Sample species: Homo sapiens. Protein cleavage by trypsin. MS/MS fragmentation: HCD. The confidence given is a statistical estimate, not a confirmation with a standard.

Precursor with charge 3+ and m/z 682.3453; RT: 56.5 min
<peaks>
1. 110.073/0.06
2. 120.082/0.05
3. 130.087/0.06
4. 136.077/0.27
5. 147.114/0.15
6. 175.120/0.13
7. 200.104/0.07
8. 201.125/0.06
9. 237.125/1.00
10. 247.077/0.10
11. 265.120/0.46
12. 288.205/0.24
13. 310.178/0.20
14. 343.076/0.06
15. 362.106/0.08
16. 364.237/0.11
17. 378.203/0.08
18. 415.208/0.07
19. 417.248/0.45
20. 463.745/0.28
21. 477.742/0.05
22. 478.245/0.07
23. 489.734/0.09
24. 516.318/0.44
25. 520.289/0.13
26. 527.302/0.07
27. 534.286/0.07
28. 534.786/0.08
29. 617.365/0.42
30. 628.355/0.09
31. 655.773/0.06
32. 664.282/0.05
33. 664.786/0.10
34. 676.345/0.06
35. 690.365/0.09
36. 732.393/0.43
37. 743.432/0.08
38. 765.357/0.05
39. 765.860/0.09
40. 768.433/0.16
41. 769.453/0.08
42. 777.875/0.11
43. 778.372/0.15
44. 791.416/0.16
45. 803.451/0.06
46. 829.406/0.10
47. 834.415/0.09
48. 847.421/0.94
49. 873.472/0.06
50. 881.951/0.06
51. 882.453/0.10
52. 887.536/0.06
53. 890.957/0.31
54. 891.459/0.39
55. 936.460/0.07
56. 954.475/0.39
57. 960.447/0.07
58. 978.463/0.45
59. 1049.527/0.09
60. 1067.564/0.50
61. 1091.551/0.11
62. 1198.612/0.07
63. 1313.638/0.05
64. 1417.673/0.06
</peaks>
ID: TYIIHYYLMDDTVEIR (0.99)
Modifications: none
Molecular formula: C94H141N21O28S
Theoretical neutral mass: 2043.9976 Da
Mass error: +8.1 ppm
Matched intensity: 83%
Backbone bonds with an ion: 14 of 15
From protein: EF-hand domain-containing protein 1 (EFHC1, Q5JVL4)
Protein positions: 261-276
Species: Homo sapiens
Order not fixed by the main ion series: T1-Y2
Fragment matches:
<peaks>
1. 110.073/0.06 <imm. H>
2. 120.082/0.05 <none>
3. 130.087/0.06 <none>
4. 136.077/0.27 <imm. Y>
5. 147.114/0.15 <none>
6. 175.120/0.13 <y1>
7. 200.104/0.07 <none>
8. 201.125/0.06 <int TV>
9. 237.125/1.00 <a2>
10. 247.077/0.10 <int MD>
11. 265.120/0.46 <b2>
12. 288.205/0.24 <y2>
13. 310.178/0.20 <none>
14. 343.076/0.06 <none>
15. 362.106/0.08 <int MDD>
16. 364.237/0.11 <int IIH>
17. 378.203/0.08 <b3>
18. 415.208/0.07 <y7-H2O^2+>
19. 417.248/0.45 <y3>
20. 463.745/0.28 <none>
21. 477.742/0.05 <b7^2+>
22. 478.245/0.07 <none>
23. 489.734/0.09 <y8^2+>
24. 516.318/0.44 <y4>
25. 520.289/0.13 <none>
26. 527.302/0.07 <int YIIH>
27. 534.286/0.07 <b8^2+>
28. 534.786/0.08 <b8^2+ isotope>
29. 617.365/0.42 <y5>
30. 628.355/0.09 <b5>
31. 655.773/0.06 <none>
32. 664.282/0.05 <none>
33. 664.786/0.10 <none>
34. 676.345/0.06 <precursor-H2O^3+>
35. 690.365/0.09 <none>
36. 732.393/0.43 <y6>
37. 743.432/0.08 <none>
38. 765.357/0.05 <b12^2+>
39. 765.860/0.09 <b12^2+ isotope>
40. 768.433/0.16 <none>
41. 769.453/0.08 <none>
42. 777.875/0.11 <y12^2+>
43. 778.372/0.15 <y12^2+ isotope>
44. 791.416/0.16 <b6>
45. 803.451/0.06 <none>
46. 829.406/0.10 <y7-H2O>
47. 834.415/0.09 <y13^2+>
48. 847.421/0.94 <y7>
49. 873.472/0.06 <none>
50. 881.951/0.06 <y14-H2O^2+>
51. 882.453/0.10 <y14-H2O^2+ isotope>
52. 887.536/0.06 <none>
53. 890.957/0.31 <y14^2+>
54. 891.459/0.39 <y14^2+ isotope>
55. 936.460/0.07 <b7-H2O>
56. 954.475/0.39 <b7>
57. 960.447/0.07 <y8-H2O>
58. 978.463/0.45 <y8>
59. 1049.527/0.09 <none>
60. 1067.564/0.50 <b8>
61. 1091.551/0.11 <y9>
62. 1198.612/0.07 <b9>
63. 1313.638/0.05 <b10>
64. 1417.673/0.06 <y11>
</peaks>